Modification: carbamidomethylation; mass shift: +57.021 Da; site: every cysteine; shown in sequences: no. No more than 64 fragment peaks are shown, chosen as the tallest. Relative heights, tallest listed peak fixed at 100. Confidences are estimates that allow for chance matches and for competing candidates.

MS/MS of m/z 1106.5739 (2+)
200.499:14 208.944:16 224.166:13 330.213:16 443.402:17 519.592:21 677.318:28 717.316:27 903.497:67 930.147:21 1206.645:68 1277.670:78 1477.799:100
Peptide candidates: {"GSFDQTVSLAVGFILGSAASER": "about even"}
Measured neutral mass: 2211.133 Da
Fragment ions: y(7) 677.318 | b(7)-H2O 717.316 | y(9) 903.497 | y(12) 1206.645 | y(13) 1277.670 | y(15) 1477.799

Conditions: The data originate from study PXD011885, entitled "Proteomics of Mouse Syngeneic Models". Taxon: Mus musculus. Protein cleavage by trypsin. Instrument: Q Exactive; fragmentation: HCD.